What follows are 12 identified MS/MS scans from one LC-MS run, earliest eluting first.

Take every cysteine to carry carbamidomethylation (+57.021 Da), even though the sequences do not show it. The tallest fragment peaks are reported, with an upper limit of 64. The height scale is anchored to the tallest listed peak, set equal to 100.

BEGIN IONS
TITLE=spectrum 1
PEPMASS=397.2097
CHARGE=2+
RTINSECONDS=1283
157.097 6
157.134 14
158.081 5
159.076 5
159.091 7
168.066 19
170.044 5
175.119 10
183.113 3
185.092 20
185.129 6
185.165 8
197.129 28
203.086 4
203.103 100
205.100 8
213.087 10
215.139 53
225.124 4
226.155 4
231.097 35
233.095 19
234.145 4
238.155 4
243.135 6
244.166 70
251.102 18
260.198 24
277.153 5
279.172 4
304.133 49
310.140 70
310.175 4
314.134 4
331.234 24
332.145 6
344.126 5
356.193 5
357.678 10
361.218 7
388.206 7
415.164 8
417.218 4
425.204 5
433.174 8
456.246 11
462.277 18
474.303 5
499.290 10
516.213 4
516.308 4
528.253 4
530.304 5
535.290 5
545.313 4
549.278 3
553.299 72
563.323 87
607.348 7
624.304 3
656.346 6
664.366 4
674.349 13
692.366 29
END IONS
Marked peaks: y2 at 260.198; y3 at 331.234; y4 at 462.277; y5 at 563.323; y6 at 692.366; b2 at 231.097; b3 at 332.145; y5-H2O at 545.313; y6-H2O at 674.349; b2-H2O at 213.087; b3-H2O at 314.134; b5-H2O at 516.213; a2 at 203.103; precursor-H2O²⁺ at 388.206; int. TMA at 304.133; int. TMAI at 417.218; int. ETMA at 433.174
Sequences that fit:
- TETMAIK | confident
Monoisotopic mass: 792.4051 Da
From protein: 3-oxoacyl-[acyl-carrier-protein] synthase 2 (fabF, O67612)
Precursor neutral mass: 792.405 Da

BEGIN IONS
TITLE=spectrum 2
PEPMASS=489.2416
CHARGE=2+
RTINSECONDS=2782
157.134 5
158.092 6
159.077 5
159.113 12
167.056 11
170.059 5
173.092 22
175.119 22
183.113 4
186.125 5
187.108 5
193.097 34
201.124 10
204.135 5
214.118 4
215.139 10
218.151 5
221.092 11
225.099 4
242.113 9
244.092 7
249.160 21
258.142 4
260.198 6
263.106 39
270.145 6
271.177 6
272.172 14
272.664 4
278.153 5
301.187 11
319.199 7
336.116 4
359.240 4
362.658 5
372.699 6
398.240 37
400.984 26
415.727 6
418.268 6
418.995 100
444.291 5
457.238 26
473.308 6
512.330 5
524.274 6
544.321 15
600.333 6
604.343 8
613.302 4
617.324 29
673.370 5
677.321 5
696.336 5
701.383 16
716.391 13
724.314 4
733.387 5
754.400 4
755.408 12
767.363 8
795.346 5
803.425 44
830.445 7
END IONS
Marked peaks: y2 at 218.151; y3 at 319.199; y4 at 418.268; y5 at 604.343; y6 at 733.387; y7 at 830.445; y7²⁺ at 415.727; y2-NH3 at 201.124; y3-H2O at 301.187; b6-CH4SO at 696.336
Sequences that fit:
- M[+15.9949]PEWVTAK | fairly confident
Monoisotopic mass: 976.4688 Da
From protein: Aconitate hydratase A (aco, O67656)
Precursor neutral mass: 976.469 Da

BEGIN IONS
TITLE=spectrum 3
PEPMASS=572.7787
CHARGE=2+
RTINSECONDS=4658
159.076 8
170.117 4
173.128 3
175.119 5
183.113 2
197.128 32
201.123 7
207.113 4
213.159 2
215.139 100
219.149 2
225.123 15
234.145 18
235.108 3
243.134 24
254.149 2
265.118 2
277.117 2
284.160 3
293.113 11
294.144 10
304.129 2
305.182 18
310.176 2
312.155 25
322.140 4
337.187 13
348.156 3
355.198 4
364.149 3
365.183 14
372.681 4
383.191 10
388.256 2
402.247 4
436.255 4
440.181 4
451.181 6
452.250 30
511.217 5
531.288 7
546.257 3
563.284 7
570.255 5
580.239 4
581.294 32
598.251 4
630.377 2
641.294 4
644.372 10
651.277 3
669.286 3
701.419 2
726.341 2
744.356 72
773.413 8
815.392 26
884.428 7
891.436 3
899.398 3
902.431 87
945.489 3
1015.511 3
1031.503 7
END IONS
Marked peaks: y2 at 234.145; y3 at 305.182; y4 at 452.250; y5 at 581.294; y6 at 744.356; y6²⁺ at 372.681; y7 at 815.392; y8 at 902.431; y9 at 1015.511; b2 at 243.134; y5-H2O at 563.284; y6-H2O at 726.341; b2-H2O at 225.123; b3-H2O at 312.155; b4-H2O at 383.191; b5-H2O at 546.257; a2 at 215.139; int. SA at 159.076; int. LS-CO at 173.128; int. LS-H2O at 183.113; int. LS at 201.123; int. AY-CO at 207.113; int. AY at 235.108; int. YE-CO at 265.118; int. EF at 277.117; int. YE at 293.113; int. SAY-H2O at 304.129; int. SAY at 322.140; int. EFA at 348.156; int. AYE at 364.149; int. YEF at 440.181; int. SAYE at 451.181; int. AYEF at 511.217
Sequences that fit:
- ELSAYEFASK | confident
Monoisotopic mass: 1143.5448 Da
From protein: Cysteine--tRNA ligase (cysS, O67163)
Precursor neutral mass: 1143.543 Da

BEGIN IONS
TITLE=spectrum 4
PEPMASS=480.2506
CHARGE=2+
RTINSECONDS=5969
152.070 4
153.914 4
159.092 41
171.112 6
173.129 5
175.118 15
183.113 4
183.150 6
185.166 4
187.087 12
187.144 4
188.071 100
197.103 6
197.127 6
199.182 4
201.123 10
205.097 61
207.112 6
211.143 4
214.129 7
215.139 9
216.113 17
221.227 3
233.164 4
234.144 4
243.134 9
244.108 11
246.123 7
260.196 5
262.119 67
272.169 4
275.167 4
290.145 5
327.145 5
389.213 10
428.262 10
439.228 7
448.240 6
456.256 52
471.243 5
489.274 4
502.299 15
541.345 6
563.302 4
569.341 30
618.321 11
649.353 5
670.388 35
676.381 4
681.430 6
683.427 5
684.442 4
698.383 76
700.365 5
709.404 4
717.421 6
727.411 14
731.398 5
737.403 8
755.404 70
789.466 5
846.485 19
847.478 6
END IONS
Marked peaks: y1 at 205.097; y2 at 262.119; b2 at 214.129; b4 at 456.256; b5 at 569.341; b6 at 698.383; b7 at 755.404; y1-H2O at 187.087; y2-H2O at 244.108; b2-NH3 at 197.103; b4-NH3 at 439.228; a4 at 428.262; a5 at 541.345; a6 at 670.388; a7 at 727.411; precursor-H2O²⁺ at 471.243; int. LE-CO at 215.139; int. LE at 243.134; Imm-W at 159.092
Sequences that fit:
- GRLEIEGW | confident
Monoisotopic mass: 958.4872 Da
From protein: Ribosome maturation factor RimP (rimP, O66619)
Precursor neutral mass: 958.487 Da

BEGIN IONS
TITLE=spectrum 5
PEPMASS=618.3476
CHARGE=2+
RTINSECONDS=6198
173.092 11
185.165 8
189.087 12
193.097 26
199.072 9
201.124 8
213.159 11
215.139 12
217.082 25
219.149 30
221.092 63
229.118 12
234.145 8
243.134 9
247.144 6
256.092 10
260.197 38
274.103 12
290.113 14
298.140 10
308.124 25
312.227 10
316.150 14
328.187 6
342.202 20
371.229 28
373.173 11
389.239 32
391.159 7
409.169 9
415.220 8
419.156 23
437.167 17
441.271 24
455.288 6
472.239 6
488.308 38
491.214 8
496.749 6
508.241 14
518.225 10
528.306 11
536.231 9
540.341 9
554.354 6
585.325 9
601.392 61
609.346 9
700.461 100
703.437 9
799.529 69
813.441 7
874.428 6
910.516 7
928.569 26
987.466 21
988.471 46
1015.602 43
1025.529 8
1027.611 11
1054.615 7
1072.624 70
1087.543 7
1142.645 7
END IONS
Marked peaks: y2 at 260.197; y3 at 389.239; y4 at 488.308; y5 at 601.392; y6 at 700.461; y7 at 799.529; y8 at 928.569; y9 at 1015.602; y10 at 1072.624; b2 at 221.092; b3 at 308.124; b4 at 437.167; b5 at 536.231; y3-H2O at 371.229; y10-H2O at 1054.615; y10-NH3²⁺ at 528.306; b3-H2O at 290.113; b4-H2O at 419.156; b5-H2O at 518.225; a2 at 193.097; a4 at 409.169; a5 at 508.241; precursor-H2O²⁺ at 609.346; int. VL-CO at 185.165; int. SE-CO at 189.087; int. SE-H2O at 199.072; int. EV-CO at 201.124; int. VL at 213.159; int. EI-CO at 215.139; int. SE at 217.082; int. EV at 229.118; int. EI at 243.134; int. GSE-H2O at 256.092; int. GSE at 274.103; int. SEV-H2O at 298.140; int. VVL at 312.227; int. SEV at 316.150; int. EVV at 328.187; int. LVE at 342.202; int. GSEV at 373.173; int. SEVV at 415.220; int. EVVL at 441.271; int. LVEI at 455.288
Sequences that fit:
- YGSEVVLVEIK | confident
Monoisotopic mass: 1234.6809 Da
From protein: Dihydrolipoyl dehydrogenase (lpdA, O66945)
Precursor neutral mass: 1234.681 Da

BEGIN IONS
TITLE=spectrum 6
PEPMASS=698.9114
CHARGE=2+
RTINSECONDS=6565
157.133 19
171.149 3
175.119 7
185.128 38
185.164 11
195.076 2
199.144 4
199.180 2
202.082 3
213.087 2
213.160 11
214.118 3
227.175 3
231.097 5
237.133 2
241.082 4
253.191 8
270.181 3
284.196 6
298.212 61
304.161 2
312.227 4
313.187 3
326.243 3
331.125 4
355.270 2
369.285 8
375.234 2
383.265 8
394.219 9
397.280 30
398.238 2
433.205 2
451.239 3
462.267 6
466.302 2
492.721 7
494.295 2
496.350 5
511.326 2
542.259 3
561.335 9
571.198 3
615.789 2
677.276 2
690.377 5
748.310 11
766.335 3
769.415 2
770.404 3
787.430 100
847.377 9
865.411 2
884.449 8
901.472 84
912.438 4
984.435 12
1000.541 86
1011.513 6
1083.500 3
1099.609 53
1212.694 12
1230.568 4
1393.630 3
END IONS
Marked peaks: y1 at 175.119; y3 at 375.234; y4 at 462.267; y5 at 561.335; y6 at 690.377; y7 at 787.430; y7²⁺ at 394.219; y8 at 901.472; y8²⁺ at 451.239; y9 at 1000.541; y10 at 1099.609; y11 at 1212.694; b2 at 185.128; b3 at 298.212; b4 at 397.280; b5 at 496.350; y7-H2O at 769.415; y7-NH3 at 770.404; y8-NH3 at 884.449; a2 at 157.133; a4 at 369.285; int. VV-CO at 171.149; int. IV-CO at 185.164; int. VV at 199.144; int. LI-CO at 199.180; int. IV at 213.160; int. VN at 214.118; int. LI at 227.175; int. IVV at 312.227; int. VVN at 313.187; int. LIV at 326.243
Sequences that fit:
- ALIVVNPEVSSIR | confident
Monoisotopic mass: 1395.8086 Da
From protein: Septum site-determining protein MinD (minD2, O67033)
Precursor neutral mass: 1395.808 Da

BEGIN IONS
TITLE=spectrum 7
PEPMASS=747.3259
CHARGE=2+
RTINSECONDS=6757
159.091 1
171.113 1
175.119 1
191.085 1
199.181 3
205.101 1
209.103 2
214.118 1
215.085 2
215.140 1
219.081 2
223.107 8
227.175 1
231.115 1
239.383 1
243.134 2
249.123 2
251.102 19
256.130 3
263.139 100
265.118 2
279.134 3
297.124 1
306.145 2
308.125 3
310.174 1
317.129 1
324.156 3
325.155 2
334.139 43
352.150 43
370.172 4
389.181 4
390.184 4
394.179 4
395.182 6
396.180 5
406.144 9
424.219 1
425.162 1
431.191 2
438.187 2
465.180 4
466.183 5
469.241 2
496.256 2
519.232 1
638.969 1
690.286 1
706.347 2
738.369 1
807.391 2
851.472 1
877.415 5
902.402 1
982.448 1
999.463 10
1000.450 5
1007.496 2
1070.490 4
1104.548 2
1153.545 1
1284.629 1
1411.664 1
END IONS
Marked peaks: y2 at 310.174; y3 at 496.256; y6 at 902.402; y7 at 999.463; y8 at 1070.490; b3-H2O at 406.144; b4-CH4SO at 431.191; a2 at 249.123; Imm-W at 159.091
Sequences that fit:
- EFM[+15.9949]APNYEWYK | fairly confident
Monoisotopic mass: 1492.6333 Da
From protein: DUF505 domain-containing protein (aq_752, O66955)
Precursor neutral mass: 1492.637 Da

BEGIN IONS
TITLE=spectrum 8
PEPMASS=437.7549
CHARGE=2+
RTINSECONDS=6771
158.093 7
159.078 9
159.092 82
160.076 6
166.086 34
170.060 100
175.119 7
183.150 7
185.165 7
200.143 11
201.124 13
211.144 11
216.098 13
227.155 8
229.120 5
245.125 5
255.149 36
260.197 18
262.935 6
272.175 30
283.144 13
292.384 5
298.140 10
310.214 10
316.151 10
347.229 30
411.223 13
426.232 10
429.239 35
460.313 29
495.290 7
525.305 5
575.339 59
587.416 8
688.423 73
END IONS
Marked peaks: y2 at 260.197; y3 at 347.229; y4 at 460.313; y5 at 575.339; y6 at 688.423; a2 at 272.175; precursor-NH3²⁺ at 429.239; int. IS at 201.124; int. LD at 229.120; int. DIS-H2O at 298.140; int. DIS at 316.151; Imm-W at 159.092
Sequences that fit:
- WLDISLK | confident
Monoisotopic mass: 873.4960 Da
From protein: Probable nicotinate-nucleotide pyrophosphorylase [carboxylating] (nadC, O67029)
Precursor neutral mass: 873.495 Da

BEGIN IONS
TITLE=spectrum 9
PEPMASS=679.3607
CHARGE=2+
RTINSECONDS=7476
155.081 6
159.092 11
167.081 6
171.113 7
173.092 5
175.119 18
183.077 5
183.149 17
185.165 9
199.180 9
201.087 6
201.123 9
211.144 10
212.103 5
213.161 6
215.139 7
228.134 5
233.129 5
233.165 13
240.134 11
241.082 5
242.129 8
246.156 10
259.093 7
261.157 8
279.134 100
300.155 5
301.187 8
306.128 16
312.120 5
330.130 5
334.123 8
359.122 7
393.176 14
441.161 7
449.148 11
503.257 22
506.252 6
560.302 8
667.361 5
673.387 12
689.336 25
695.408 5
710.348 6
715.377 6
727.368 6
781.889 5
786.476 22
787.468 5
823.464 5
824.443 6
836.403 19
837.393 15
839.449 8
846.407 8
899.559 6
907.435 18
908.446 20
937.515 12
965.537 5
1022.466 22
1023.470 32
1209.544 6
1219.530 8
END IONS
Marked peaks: y2 at 261.157; y5 at 560.302; y6 at 673.387; y7 at 786.476; y8 at 899.559; b2 at 201.087; b3 at 330.130; b2-H2O at 183.077; b3-H2O at 312.120; b4-H2O at 441.161; a2 at 173.092
Sequences that fit:
- EAEEILIDALNK | fairly confident
Monoisotopic mass: 1356.7137 Da
From protein: Tetratricopeptide repeat protein (aq_1219, O67269)
Precursor neutral mass: 1356.707 Da
Likely also present: M[+15.9949]WDAFWGAEAR (2+), giving y1 at 175.119; y2 at 246.156; b2 at 334.123; b3 at 449.148; y5 at 503.257; y6 at 689.336; y7 at 836.403; y9 at 1022.466

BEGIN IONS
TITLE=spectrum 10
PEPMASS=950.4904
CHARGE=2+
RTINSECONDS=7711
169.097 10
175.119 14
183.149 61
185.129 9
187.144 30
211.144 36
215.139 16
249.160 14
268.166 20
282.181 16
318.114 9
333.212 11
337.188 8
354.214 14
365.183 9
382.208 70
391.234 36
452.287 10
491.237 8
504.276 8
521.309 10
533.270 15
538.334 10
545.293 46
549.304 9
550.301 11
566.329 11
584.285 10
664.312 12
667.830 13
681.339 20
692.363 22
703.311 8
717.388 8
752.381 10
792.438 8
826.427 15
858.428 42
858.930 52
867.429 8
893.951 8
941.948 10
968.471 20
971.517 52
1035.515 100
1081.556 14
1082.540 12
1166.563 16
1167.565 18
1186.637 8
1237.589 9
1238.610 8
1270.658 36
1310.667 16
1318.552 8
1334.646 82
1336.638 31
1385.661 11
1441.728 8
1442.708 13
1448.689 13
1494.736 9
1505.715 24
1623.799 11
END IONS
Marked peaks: y3 at 333.212; y5 at 545.293; y6 at 692.363; y9 at 1035.515; y10 at 1166.563; y11 at 1237.589; y12 at 1334.646; y12²⁺ at 667.830; y13 at 1448.689; y14 at 1505.715; y16²⁺ at 858.428; y17²⁺ at 893.951; b2 at 185.129; b3 at 282.181; b5 at 452.287; b6 at 566.329; y9-CH4SO at 971.517; y12-CH4SO at 1270.658; y16-CH4SO²⁺ at 826.427; b6-NH3 at 549.304; b8-NH3 at 717.388; a6 at 538.334; int. PIG at 268.166; int. PIGN at 382.208; int. PIGNPA at 550.301; int. PM[+15.9949]VFPD at 703.311; y16²⁺ 13C at 858.930; y10 13C at 1167.565
Sequences that fit:
- LAPIGNPAMPM[+15.9949]VFPDSVK | confident
Monoisotopic mass: 1898.9634 Da
From protein: Peroxiredoxin family protein (aq_389, O66710)
Precursor neutral mass: 1898.966 Da
Likely also present: LYGAGQDLLTDTFSGNVK (2+), giving y5 at 504.276; y9 at 968.471; y10 at 1081.556; y14 at 1494.736

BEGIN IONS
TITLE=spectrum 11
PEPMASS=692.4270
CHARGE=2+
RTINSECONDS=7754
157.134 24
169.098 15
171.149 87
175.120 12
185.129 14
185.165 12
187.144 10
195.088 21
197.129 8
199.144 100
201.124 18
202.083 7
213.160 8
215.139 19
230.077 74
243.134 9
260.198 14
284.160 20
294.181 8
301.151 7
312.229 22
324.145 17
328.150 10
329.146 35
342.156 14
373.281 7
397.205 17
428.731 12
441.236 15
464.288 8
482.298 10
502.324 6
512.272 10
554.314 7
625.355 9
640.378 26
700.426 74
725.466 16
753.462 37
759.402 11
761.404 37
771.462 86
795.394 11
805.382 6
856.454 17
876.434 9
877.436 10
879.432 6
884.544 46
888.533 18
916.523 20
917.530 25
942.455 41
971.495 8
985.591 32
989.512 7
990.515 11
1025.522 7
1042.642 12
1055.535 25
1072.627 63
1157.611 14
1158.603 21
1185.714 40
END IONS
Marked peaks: y2 at 260.198; y3 at 373.281; y4 at 502.324; y6 at 700.426; y7 at 771.462; y8 at 884.544; y9 at 985.591; y10 at 1072.627; y11 at 1185.714; b2 at 199.144; b3 at 312.229; b5-H2O at 482.298; a2 at 171.149; int. IA-CO at 157.134; int. AP at 169.098; int. IA at 185.129; int. VL-CO at 185.165; int. TI-CO at 187.144; int. TI-H2O at 197.129; int. LS at 201.124; int. VL at 213.160; int. TI at 215.139; int. EL at 243.134; int. PTE at 328.150; int. PTEL at 441.236
Sequences that fit:
- VVLSTIAPTELLK | confident
Monoisotopic mass: 1382.8385 Da
From protein: DUF302 domain-containing protein (aq_598, O66857)
Precursor neutral mass: 1382.839 Da
Likely also present: RLAELGIYPAIDPLESTSK (3+), giving b6 at 640.378; b7 at 753.462; y7 at 761.404; y8 at 876.434; b8 at 916.523; y9 at 989.512; y11 at 1157.611

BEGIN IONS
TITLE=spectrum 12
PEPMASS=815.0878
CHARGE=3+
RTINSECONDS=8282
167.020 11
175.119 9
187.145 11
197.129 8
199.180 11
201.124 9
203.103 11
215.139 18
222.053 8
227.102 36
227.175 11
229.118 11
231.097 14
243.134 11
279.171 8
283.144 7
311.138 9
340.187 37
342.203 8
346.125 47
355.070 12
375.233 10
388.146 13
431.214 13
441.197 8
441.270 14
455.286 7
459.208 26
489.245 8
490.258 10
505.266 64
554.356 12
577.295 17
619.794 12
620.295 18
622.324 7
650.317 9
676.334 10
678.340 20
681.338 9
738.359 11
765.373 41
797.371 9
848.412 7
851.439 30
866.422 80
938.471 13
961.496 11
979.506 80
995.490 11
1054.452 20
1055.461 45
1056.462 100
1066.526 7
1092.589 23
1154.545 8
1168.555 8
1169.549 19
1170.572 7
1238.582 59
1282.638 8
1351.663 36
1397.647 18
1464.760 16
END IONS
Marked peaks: y1 at 175.119; y3 at 375.233; y4 at 490.258; y5 at 577.295; y6 at 678.340; y7 at 765.373; y8 at 866.422; y9 at 979.506; y10 at 1092.589; b5 at 681.338; b6 at 738.359; b7 at 851.439; b8 at 938.471; b9 at 995.490; b10 at 1066.526; b12 at 1238.582; b12²⁺ at 619.794; b13 at 1351.663; b13²⁺ at 676.334; b14 at 1464.760; y8-H2O at 848.412; y9-H2O at 961.496; b9-H2O²⁺ at 489.245; int. LT-CO at 187.145; int. LT-H2O at 197.129; int. LI-CO at 199.180; int. LS at 201.124; int. ET-CO at 203.103; int. LT at 215.139; int. LI at 227.175; int. DL at 229.118; int. ET at 231.097; int. DLI at 342.203; int. DLIL at 455.286; b12²⁺ 13C at 620.295
Sequences that fit:
- RETFFGLSGAGDLILTSTSDLSR | confident
Monoisotopic mass: 2442.2391 Da
From protein: Glycerol-3-phosphate dehydrogenase [NAD(P)+] (gpsA, O67555)
Precursor neutral mass: 2442.242 Da

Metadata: The sample was taken from Aquifex aeolicus. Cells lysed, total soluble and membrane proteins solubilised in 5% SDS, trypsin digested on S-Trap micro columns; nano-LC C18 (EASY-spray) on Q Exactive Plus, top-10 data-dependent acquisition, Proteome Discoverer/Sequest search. Sample conditions: strain: VF5; material: cells; medium: SME mineral medium with thiosulfate under H2/CO2; time: late exponential phase; extract: total protein extract (5% SDS), S-Trap digestion. Protein cleavage by trypsin. The method of fragmentation was HCD.